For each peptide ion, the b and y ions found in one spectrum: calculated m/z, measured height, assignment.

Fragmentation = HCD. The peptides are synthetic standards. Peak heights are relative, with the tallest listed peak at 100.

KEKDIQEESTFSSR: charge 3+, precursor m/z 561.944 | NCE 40
- 175.119   43 <y1>
- 248.629   5 <y4^2+>
- 251.137   3 <b4^2+>
- 258.145   14 <b2>
- 262.151   19 <y2>
- 307.679   11 <b5^2+>
- 349.183   89 <y3>
- 371.708   2 <b6^2+>
- 386.240   9 <b3>
- 436.230   3 <b7^2+>
- 496.251   92 <y4>
- 501.267   13 <b4>
- 544.267   1 <b9^2+>
- 597.299   61 <y5>
- 614.351   9 <b5>
- 684.331   100 <y6>
- 742.409   5 <b6>
- 778.365   1 <y13^2+>
- 813.374   39 <y7>
- 871.452   3 <b7>
- 942.416   27 <y8>
- 1070.475   4 <y9>

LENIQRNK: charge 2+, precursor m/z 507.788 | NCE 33
- 147.113   21 <y1>
- 243.134   41 <b2>
- 261.156   5 <y2>
- 329.703   3 <y5^2+>
- 357.177   23 <b3>
- 386.725   26 <y6^2+>
- 417.257   14 <y3>
- 451.246   34 <y7^2+>
- 470.261   3 <b4>
- 545.315   48 <y4>
- 658.399   26 <y5>
- 754.421   7 <b6>
- 772.442   100 <y6>
- 868.464   8 <b7>
- 901.485   35 <y7>

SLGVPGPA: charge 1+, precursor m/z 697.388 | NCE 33
- 187.108   49 <y2>
- 201.123   6 <b2>
- 244.129   19 <y3>
- 258.145   19 <b3>
- 341.182   100 <y4>
- 357.213   3 <b4>
- 440.250   1 <y5>

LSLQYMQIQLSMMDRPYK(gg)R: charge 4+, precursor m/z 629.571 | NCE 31
- 175.119   5 <y1>
- 201.123   10 <b2>
- 417.241   10 <y5^2+>
- 433.210   3 <y9^3+>
- 442.266   8 <b4>
- 474.754   3 <y6^2+>
- 540.274   15 <y7^2+>
- 605.329   14 <b5>
- 605.795   18 <y8^2+>
- 649.311   78 <y9^2+>
- 677.373   4 <y4>
- 705.853   100 <y10^2+>
- 736.370   10 <b6>
- 769.882   83 <y11^2+>
- 826.424   40 <y12^2+>
- 864.428   16 <b7>
- 890.453   13 <y13^2+>
- 955.974   4 <y14^2+>
- 977.512   5 <b8>
- 1037.505   6 <y15^2+>
- 1105.571   3 <b9>

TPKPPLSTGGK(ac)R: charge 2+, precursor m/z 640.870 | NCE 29
- 175.119   2 <y1>
- 199.108   11 <b2>
- 327.203   26 <b3>
- 424.255   4 <b4>
- 429.246   5 <y8^2+>
- 477.772   88 <y9^2+>
- 541.819   50 <y10^2+>
- 560.315   4 <y5>
- 590.346   6 <y11^2+>
- 647.347   5 <y6>
- 760.431   3 <y7>
- 857.484   23 <y8>
- 954.537   100 <y9>
- 1082.632   7 <y10>

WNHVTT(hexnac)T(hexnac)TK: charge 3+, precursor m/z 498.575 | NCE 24
- 147.113   15 <y1>
- 301.130   79 <b2>
- 438.188   82 <b3>
- 537.257   100 <b4>
- 638.305   24 <b5>

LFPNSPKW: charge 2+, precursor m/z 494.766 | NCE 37
- 205.097   81 <y1>
- 261.160   18 <b2>
- 316.164   4 <y5^2+>
- 333.192   39 <y2>
- 358.213   8 <b3>
- 364.690   44 <y6^2+>
- 430.245   100 <y3>
- 517.277   48 <y4>
- 631.320   45 <y5>
- 728.373   93 <y6>
- 875.441   6 <y7>

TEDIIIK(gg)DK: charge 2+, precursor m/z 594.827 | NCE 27
- 147.113   3 <y1>
- 231.098   48 <b2>
- 262.140   9 <y2>
- 346.124   67 <b3>
- 459.209   30 <b4>
- 504.278   34 <y3>
- 544.303   5 <y8^2+>
- 572.293   12 <b5>
- 617.362   63 <y4>
- 685.377   3 <b6>
- 730.446   82 <y5>
- 843.530   23 <y6>
- 958.557   100 <y7>
- 1087.599   3 <y8>

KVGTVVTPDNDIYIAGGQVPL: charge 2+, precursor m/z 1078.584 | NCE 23
- 228.171   1 <b2>
- 229.155   61 <y2>
- 328.223   10 <y3>
- 386.240   2 <b4>
- 456.282   1 <y4>
- 485.308   4 <b5>
- 570.325   2 <y6>
- 584.377   14 <b6>
- 641.362   5 <y7>
- 685.424   24 <b7>
- 701.864   6 <b13^2+>
- 754.446   2 <y8>
- 758.406   7 <b14^2+>
- 793.925   11 <b15^2+>
- 822.436   4 <b16^2+>
- 850.946   7 <b17^2+>
- 897.504   4 <b9>
- 914.976   44 <b18^2+>
- 917.509   2 <y9>
- 964.510   100 <b19^2+>
- 1011.547   1 <b10>
- 1126.574   1 <b11>
- 1239.658   6 <b12>
- 1402.721   3 <b13>
- 1471.743   2 <y14>
- 1515.805   4 <b14>
- 1586.842   1 <b15>

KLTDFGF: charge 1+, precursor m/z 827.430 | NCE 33
- 166.086   13 <y1>
- 223.108   25 <y2>
- 242.186   28 <b2>
- 343.234   56 <b3>
- 370.176   60 <y3>
- 458.261   100 <b4>
- 586.251   17 <y5>
- 605.329   59 <b5>
- 662.351   35 <b6>

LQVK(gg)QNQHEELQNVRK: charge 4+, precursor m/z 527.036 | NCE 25
- 242.150   20 <b2>
- 303.214   1 <y2>
- 341.218   2 <b3>
- 379.238   2 <y6^2+>
- 402.282   1 <y3>
- 450.225   1 <b10^3+>
- 465.576   1 <y11^3+>
- 508.280   4 <y8^2+>
- 516.325   6 <y4>
- 576.810   5 <y9^2+>
- 588.975   24 <y13^3+>
- 610.313   1 <b9^2+>
- 621.998   100 <y14^3+>
- 644.384   2 <y5>
- 653.677   2 <b15^3+>
- 664.684   10 <y15^3+>
- 674.834   6 <b10^2+>
- 697.860   4 <y11^2+>
- 731.376   3 <b11^2+>
- 761.890   5 <y12^2+>
- 882.959   2 <y13^2+>

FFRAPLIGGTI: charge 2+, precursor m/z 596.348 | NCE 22
- 132.102   36 <y1>
- 233.150   59 <y2>
- 290.171   18 <y3>
- 295.144   9 <b2>
- 347.193   36 <y4>
- 423.255   7 <b7^2+>
- 451.245   12 <b3>
- 451.766   5 <b8^2+>
- 460.277   25 <y5>
- 480.277   16 <b9^2+>
- 530.801   84 <b10^2+>
- 670.413   16 <y7>
- 732.419   41 <b6>
- 845.503   100 <b7>
- 897.552   7 <y9>
- 902.525   30 <b8>
- 959.546   29 <b9>
- 1060.594   16 <b10>

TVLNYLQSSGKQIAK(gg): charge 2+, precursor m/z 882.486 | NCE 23
- 201.123   14 <b2>
- 261.156   92 <y1>
- 314.207   6 <b3>
- 332.193   100 <y2>
- 428.250   13 <b4>
- 445.277   16 <y3>
- 591.314   26 <b5>
- 660.351   7 <b12^2+>
- 668.865   6 <y11^2+>
- 701.430   6 <y5>
- 704.398   15 <b6>
- 725.886   25 <y12^2+>
- 752.412   6 <b14^2+>
- 758.452   19 <y6>
- 782.428   62 <y13^2+>
- 832.456   17 <b7>
- 845.484   33 <y7>
- 919.488   10 <b8>
- 932.516   64 <y8>
- 1060.575   51 <y9>
- 1173.659   51 <y10>
- 1191.637   15 <b11>
- 1319.695   20 <b12>
- 1336.722   20 <y11>
- 1432.779   62 <b13>
- 1450.765   12 <y12>
- 1503.817   54 <b14>
- 1563.849   6 <y13>

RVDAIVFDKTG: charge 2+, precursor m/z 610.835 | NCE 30
- 177.087   18 <y2>
- 256.177   1 <b2>
- 305.182   21 <y3>
- 327.700   3 <b6^2+>
- 371.204   17 <b3>
- 401.235   1 <b7^2+>
- 420.209   9 <y4>
- 442.241   6 <b4>
- 522.795   3 <b9^2+>
- 555.325   37 <b5>
- 567.277   9 <y5>
- 573.319   61 <b10^2+>
- 654.393   73 <b6>
- 666.346   4 <y6>
- 801.462   53 <b7>
- 850.467   3 <y8>
- 916.489   100 <b8>
- 1044.584   24 <b9>